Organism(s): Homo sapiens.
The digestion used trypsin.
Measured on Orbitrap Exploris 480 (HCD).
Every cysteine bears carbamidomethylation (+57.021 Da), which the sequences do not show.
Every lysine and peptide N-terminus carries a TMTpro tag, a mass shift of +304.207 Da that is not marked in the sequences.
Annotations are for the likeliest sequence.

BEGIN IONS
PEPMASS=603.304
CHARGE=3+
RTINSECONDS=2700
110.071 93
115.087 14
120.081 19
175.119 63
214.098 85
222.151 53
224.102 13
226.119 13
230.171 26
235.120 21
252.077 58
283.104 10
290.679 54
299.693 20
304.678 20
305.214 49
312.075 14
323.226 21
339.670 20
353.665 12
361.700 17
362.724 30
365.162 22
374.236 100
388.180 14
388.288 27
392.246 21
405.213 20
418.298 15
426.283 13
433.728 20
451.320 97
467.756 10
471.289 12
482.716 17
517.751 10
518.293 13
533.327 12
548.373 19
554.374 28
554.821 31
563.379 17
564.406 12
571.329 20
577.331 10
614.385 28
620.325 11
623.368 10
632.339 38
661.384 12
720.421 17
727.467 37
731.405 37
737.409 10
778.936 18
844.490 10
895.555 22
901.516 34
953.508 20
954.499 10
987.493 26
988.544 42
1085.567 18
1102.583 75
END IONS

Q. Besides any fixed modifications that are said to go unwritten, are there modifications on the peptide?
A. Yes. The peptide carries the following: phosphorylation on S1.

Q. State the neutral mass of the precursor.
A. 1806.890 Da [(m/z − 1.00728) × 3].

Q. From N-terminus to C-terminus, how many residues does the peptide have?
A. 13 residues long.

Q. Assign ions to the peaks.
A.
- immonium H, 110.071
- y1, 175.119
- b3-H3PO4++, 304.678
- whole tag, 305.214
- b3++, 353.665
- b4-H3PO4++, 361.700
- y3-NH3, 388.180
- y3, 405.213
- b6-H3PO4++, 433.728
- b2-H3PO4, 471.289
- b6++, 482.716
- y4, 518.293
- y11++, 620.325
- y5, 632.339
- y6, 731.405
- y7, 844.490
- y8, 901.516
- y9, 988.544
- y10-NH3, 1085.567
- y10, 1102.583

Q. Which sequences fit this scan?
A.
1) S(ph)PHNSGLVNLTER, 99%

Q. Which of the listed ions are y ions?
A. y1, y3, y4, y5, y6, y7, y8, y9, y10 and y11.

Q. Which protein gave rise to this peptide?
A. Zinc finger protein 462 (ZNF462, Q96JM2), residues 350 to 362.